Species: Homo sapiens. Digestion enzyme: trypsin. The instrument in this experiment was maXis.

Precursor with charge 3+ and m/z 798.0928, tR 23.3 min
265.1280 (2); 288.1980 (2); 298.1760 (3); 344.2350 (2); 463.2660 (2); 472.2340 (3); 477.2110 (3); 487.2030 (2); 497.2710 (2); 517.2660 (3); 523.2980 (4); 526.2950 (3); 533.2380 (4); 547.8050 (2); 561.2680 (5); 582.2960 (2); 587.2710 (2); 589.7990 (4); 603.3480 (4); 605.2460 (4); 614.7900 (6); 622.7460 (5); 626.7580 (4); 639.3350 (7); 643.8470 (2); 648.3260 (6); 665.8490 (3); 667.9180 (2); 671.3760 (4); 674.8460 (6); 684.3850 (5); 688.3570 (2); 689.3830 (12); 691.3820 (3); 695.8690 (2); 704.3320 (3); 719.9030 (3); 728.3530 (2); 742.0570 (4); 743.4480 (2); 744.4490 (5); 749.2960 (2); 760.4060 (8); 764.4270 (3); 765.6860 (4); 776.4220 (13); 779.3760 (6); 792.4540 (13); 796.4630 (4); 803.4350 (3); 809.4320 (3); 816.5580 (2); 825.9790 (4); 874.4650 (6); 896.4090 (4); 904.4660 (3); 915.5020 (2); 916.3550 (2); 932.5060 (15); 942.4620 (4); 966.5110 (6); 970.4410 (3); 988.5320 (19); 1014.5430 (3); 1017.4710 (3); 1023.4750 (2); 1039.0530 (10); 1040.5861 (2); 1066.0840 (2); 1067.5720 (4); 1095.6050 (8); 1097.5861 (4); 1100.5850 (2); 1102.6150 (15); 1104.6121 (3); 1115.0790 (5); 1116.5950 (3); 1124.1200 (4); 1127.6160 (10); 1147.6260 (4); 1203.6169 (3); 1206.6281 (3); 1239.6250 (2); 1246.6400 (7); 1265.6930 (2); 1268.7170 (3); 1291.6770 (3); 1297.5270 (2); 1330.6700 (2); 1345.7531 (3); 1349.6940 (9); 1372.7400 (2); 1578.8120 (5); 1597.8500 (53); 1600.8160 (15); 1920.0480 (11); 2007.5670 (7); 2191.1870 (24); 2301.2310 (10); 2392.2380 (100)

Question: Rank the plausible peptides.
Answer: TTLTGLRPGTEYGIGVSAVKEDK
Certainty: firm, 99%

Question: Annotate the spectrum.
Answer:
  288.20 a3
  298.18 b3-H2O
  523.30 y10++
  665.85 b13-NH3++
  671.38 y6-H2O
  689.38 y6
  743.45 b7
  776.42 y7
  915.50 y9-NH3
  932.51 y9
  988.53 y19++
  1039.05 y20++
  1066.08 b21++
  1095.61 y21++
  1102.62 y11
  1115.08 b22-NH3++
  1127.62 b11
  1265.69 y12
  1330.67 b13-NH3

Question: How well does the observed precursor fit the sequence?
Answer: Since the calculated m/z is 798.0955, the error works out to -3.3 ppm.

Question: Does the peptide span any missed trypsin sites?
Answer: 1, on the C-terminal side of K20.

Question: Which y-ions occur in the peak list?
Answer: y6, y7, y9, y10, y11, y12, y19, y20 and y21.

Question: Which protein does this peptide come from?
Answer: Tenascin (TNC, P24821), residues 950 to 972.